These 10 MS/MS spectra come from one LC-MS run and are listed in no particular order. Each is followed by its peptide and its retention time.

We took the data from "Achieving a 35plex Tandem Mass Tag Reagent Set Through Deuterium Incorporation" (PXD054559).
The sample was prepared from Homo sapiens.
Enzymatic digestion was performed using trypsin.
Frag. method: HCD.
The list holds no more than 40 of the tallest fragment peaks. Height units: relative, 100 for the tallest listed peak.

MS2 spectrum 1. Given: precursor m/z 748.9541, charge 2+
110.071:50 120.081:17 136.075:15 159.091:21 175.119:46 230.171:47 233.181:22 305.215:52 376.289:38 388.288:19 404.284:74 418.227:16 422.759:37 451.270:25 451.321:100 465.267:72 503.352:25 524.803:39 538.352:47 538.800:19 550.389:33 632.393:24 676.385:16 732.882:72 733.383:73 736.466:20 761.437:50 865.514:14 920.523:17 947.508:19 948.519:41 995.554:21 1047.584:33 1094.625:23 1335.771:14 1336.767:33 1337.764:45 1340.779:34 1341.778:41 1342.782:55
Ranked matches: {"[+304.2071]-VVEEERK[+304.2071]": "95%"}
Identified fragments:
451.321: y1
736.466: y3
865.514: y4
404.284: b1
503.352: b2
632.393: b3
761.437: b4
538.800: y6-NH3^2
376.289: a1
305.215: whole tag
Eluted at 58.1 min

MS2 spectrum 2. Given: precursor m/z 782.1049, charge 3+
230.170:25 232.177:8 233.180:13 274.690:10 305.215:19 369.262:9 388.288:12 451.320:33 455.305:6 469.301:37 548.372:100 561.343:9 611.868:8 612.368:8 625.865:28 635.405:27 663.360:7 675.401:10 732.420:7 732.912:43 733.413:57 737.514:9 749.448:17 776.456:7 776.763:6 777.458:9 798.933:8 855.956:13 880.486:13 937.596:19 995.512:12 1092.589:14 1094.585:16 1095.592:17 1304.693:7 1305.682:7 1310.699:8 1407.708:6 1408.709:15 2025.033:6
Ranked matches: {"[+304.2071]-K[+304.2071]AEPSEVDMNSPK[+304.2071]": "99%"}
Identified fragments:
451.320: y1
548.372: y2
274.690: y2^2
635.405: y3
749.448: y4
880.486: y5
995.512: y6
1094.585: y7
1407.708: y10
737.514: b1
369.262: b1^2
937.596: b3
469.301: b3^2
561.343: b5^2
625.865: b6^2
675.401: b7^2
732.912: b8^2
732.420: y4-NH3
305.215: whole tag
733.413: b8^2 iso1
1095.592: y7 iso1
Eluted at 30.1 min

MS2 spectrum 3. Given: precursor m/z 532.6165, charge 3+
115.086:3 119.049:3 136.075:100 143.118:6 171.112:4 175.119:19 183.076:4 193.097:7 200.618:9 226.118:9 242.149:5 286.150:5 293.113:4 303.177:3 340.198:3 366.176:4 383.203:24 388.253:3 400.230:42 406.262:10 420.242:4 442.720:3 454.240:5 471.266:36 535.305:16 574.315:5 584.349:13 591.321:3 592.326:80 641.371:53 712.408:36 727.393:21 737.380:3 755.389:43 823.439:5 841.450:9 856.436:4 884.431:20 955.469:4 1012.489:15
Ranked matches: {"[+304.2071]-TEGYEAGLAPQR": "99%"}
Identified fragments:
175.119: y1
303.177: y2
400.230: y3
200.618: y3^2
471.266: y4
584.349: y5
641.371: y6
712.408: y7
841.450: y8
406.262: b1
535.305: b2
592.326: b3
755.389: b4
884.431: b5
955.469: b6
1012.489: b7
286.150: y2-NH3
383.203: y3-NH3
454.240: y4-NH3
823.439: y8-H2O
574.315: b3-H2O
737.380: b4-H2O
727.393: a4
856.436: a5
143.118: internal GL-CO
171.112: internal GL
226.118: internal PQ
242.149: internal AGL
293.113: internal YE
136.075: immonium Y
Eluted at 21.9 min

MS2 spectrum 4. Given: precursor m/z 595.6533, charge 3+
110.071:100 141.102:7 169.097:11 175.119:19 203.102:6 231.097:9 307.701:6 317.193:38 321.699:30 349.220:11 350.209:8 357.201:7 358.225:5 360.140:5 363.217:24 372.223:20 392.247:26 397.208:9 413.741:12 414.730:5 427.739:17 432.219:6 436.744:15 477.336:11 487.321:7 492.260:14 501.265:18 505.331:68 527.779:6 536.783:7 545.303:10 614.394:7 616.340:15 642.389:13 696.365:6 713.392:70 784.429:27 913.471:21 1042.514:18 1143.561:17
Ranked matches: {"[+304.2071]-SLHTEEAPALDAAR": "99%"}
Identified fragments:
175.119: y1
317.193: y3
432.219: y4
545.303: y5
616.340: y6
713.392: y7
357.201: y7^2
784.429: y8
913.471: y9
1042.514: y10
1143.561: y11
392.247: b1
505.331: b2
642.389: b3
321.699: b3^2
372.223: b4^2
436.744: b5^2
501.265: b6^2
536.783: b7^2
696.365: y7-NH3
487.321: b2-H2O
363.217: b4-H2O^2
427.739: b5-H2O^2
492.260: b6-H2O^2
527.779: b7-H2O^2
477.336: a2
614.394: a3
141.102: internal AP-CO
169.097: internal AP
203.102: internal TE-CO
231.097: internal TE
360.140: internal TEE
397.208: internal PALD
110.071: immonium H
Eluted at 24.9 min

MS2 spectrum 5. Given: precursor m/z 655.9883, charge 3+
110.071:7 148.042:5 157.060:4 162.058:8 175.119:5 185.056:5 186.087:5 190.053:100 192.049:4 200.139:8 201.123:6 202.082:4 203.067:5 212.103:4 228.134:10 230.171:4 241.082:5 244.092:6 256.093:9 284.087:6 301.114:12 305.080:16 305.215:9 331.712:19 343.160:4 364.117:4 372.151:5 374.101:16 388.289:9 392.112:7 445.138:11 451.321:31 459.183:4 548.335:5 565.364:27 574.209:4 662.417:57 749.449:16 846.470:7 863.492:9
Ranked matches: {"[+42.0106]-M[+15.9949]DSAGQDINLNSPNK[+304.2071]": "99%"}
Identified fragments:
451.321: y1
565.364: y2
662.417: y3
331.712: y3^2
749.449: y4
863.492: y5
190.053: b1
305.080: b2
392.112: b3
548.335: y2-NH3
846.470: y5-NH3
241.082: b2-CH4SO
374.101: b3-H2O
445.138: b4-H2O
162.058: a1
364.117: a3
185.056: internal DS-H2O
186.087: internal GQ
200.139: internal IN-CO
202.082: internal NS
203.067: internal DS
212.103: internal PN
228.134: internal IN
244.092: internal QD
301.114: internal GQD
343.160: internal DIN
372.151: internal AGQD
305.215: whole tag
Eluted at 33.6 min

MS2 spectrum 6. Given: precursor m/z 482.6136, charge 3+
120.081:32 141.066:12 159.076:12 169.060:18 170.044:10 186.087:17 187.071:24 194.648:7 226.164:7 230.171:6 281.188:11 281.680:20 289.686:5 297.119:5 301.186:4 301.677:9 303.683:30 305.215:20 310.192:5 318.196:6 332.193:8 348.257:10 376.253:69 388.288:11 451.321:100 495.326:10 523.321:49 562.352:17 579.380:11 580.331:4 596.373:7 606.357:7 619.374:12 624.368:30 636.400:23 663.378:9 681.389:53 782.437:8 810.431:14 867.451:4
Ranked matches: {"[+304.2071]-AFTGEGQK[+304.2071]": "99%"}
Identified fragments:
451.321: y1
226.164: y1^2
579.380: y2
636.400: y3
376.253: b1
523.321: b2
624.368: b3
681.389: b4
810.431: b5
867.451: b6
562.352: y2-NH3
281.680: y2-NH3^2
619.374: y3-NH3
310.192: y3-NH3^2
606.357: b3-H2O
663.378: b4-H2O
348.257: a1
495.326: a2
596.373: a3
782.437: a5
141.066: internal TG-H2O
159.076: internal TG
169.060: internal GE-H2O
186.087: internal GQ
187.071: internal GE
120.081: immonium F
305.215: whole tag
Eluted at 22.5 min

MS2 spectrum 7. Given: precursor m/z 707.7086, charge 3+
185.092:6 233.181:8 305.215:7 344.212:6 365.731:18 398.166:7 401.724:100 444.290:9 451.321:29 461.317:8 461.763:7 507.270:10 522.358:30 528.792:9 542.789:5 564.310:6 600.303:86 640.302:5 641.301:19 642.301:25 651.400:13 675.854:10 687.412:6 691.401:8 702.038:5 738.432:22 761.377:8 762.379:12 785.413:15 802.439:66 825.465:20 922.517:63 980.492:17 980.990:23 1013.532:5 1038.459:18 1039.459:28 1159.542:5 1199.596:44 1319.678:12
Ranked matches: {"[+304.2071]-RPEDPNADPSSEAK[+304.2071]": "99%"}
Identified fragments:
451.321: y1
522.358: y2
651.400: y3
738.432: y4
825.465: y5
922.517: y6
461.763: y6^2
1319.678: y10
461.317: b1
687.412: b3
344.212: b3^2
802.439: b4
401.724: b4^2
1013.532: b6
507.270: b6^2
542.789: b7^2
1199.596: b8
600.303: b8^2
785.413: b4-NH3
702.038: precursor-NH3^3
185.092: internal PS
398.166: internal DPNA
305.215: whole tag
Eluted at 14.3 min

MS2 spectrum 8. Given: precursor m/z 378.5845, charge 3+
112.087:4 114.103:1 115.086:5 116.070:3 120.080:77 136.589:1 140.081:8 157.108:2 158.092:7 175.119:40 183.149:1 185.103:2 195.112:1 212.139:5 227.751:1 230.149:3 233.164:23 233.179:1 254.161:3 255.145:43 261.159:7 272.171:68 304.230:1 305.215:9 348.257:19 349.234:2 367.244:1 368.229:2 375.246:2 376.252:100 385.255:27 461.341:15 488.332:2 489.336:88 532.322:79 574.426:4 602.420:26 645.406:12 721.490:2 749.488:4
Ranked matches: {"[+304.2071]-ALLFIPR": "95%"}
Identified fragments:
175.119: y1
272.171: y2
136.589: y2^2
385.255: y3
532.322: y4
645.406: y5
376.252: b1
489.336: b2
602.420: b3
749.488: b4
157.108: y1-H2O
158.092: y1-NH3
254.161: y2-H2O
255.145: y2-NH3
367.244: y3-H2O
368.229: y3-NH3
348.257: a1
461.341: a2
574.426: a3
721.490: a4
233.164: internal LF-CO
261.159: internal LF
112.087: immonium R-NH3
120.080: immonium F
305.215: whole tag
Eluted at 73.3 min

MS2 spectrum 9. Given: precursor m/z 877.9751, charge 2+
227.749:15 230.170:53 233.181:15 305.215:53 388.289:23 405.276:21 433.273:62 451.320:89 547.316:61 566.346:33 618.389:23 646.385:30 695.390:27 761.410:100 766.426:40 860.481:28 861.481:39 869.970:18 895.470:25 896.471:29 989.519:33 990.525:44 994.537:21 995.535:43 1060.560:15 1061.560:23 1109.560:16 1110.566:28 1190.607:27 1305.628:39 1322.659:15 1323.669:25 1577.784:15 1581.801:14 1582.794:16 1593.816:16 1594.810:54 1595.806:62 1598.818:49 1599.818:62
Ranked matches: {"[+304.2071]-QNVDVEAEDK[+304.2071]": "99%"}
Identified fragments:
451.320: y1
566.346: y2
695.390: y3
766.426: y4
895.470: y5
994.537: y6
1109.560: y7
433.273: b1
547.316: b2
646.385: b3
761.410: b4
860.481: b5
989.519: b6
1060.560: b7
405.276: a1
618.389: a3
305.215: whole tag
Eluted at 22.2 min

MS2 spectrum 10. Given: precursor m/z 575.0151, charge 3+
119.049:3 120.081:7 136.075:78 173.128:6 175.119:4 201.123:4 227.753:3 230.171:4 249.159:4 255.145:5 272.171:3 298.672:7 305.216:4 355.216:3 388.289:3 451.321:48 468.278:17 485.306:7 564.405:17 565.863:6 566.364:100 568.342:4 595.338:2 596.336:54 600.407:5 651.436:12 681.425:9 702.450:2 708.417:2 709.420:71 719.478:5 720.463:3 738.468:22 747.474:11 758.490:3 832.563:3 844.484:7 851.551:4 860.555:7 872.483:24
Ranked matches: {"[+304.2071]-YQLYLSSLK[+304.2071]": "99%"}
Identified fragments:
451.321: y1
564.405: y2
651.436: y3
738.468: y4
851.551: y5
468.278: b1
596.336: b2
709.420: b3
872.483: b4
720.463: y4-H2O
568.342: a2
681.425: a3
844.484: a4
173.128: internal LS-CO
201.123: internal LS
136.075: immonium Y
305.216: whole tag
Eluted at 73.9 min